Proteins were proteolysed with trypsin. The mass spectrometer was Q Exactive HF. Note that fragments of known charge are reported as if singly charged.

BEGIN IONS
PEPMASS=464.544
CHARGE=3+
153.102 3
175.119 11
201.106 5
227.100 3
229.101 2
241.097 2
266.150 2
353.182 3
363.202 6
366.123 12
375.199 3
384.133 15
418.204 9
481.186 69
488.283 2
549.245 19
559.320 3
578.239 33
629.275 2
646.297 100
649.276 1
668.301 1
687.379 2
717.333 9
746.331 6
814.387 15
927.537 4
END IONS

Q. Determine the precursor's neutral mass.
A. 1390.610 Da = 3 × (m/z − 1.00728).

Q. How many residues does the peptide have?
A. A total of 12 residues.

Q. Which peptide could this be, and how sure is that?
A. HMDPPPAPMQDR
Certainty: 99%

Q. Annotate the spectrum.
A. 175.119 y1 | 201.106 internal PM-CO | 229.101 internal PM | 241.097 b4^2 | 266.150 internal PPA | 363.202 internal PPPA | 366.123 b3-H2O | 384.133 b3 | 418.204 y3 | 481.186 b4 | 549.245 y4 | 578.239 b5 | 629.275 y5-NH3 | 646.297 y5 | 717.333 y6 | 746.331 b7 | 814.387 y7

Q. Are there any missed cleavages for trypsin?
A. None were missed.

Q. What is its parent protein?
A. Microtubule-associated protein 1B (Map1b, P14873), residues 2193 to 2204.

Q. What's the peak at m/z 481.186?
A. m/z 481.186 corresponds to b4, i.e. the first 4 residues (HMDP), charge 1+.

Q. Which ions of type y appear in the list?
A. y1, y3, y4, y5, y6 and y7.